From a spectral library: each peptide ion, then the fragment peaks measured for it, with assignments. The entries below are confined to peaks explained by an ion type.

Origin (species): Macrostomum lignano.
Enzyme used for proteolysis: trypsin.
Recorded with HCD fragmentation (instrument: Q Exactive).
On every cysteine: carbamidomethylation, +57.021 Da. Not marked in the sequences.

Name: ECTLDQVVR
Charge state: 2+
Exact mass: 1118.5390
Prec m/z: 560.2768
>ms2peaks
616.340[100] "y(5)+"
830.472[75] "y(7)+"
175.119[68] "y(1)+"
501.314[66] "y(4)+"
729.424[48] "y(6)+"
272.069[38] "b(2)-H2O+"
200.139[37] "int QV-CO"
274.187[31] "y(2)+"
102.055[27] "a(1)+"
187.144[25] "int TL-CO"
373.117[25] "b(3)-H2O+"
373.255[22] "y(3)+"
101.071[18] "imm(Q)"
290.080[17] "b(2)+"
215.139[12] "int TL"
158.092[12] "y(1)-NH3+"
228.134[11] "int QV"
484.286[11] "y(4)-NH3+"
//
Est. probability: 99%

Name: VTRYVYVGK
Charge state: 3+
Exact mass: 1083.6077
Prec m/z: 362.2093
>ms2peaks
204.134[100] "y(2)+"
136.076[75] "imm(Y)"
129.102[69] "y(1)-H2O+"
147.113[37] "y(1)+"
130.086[35] "y(1)-NH3+"
520.288[30] "b(4)+"
493.274[27] "y(8)++"
303.202[26] "y(3)+"
492.293[25] "a(4)+"
186.124[24] "y(2)-H2O+"
754.423[21] "a(6)+"
782.419[19] "b(6)+"
235.144[16] "int YV-CO"
466.266[15] "y(4)+"
357.224[14] "b(3)+"
619.357[14] "b(5)+"
591.362[11] "a(5)+"
187.108[9] "y(2)-NH3+"
173.128[6] "a(2)+"
263.139[6] "int YV"
258.157[6] "int TR"
//
Est. probability: 99%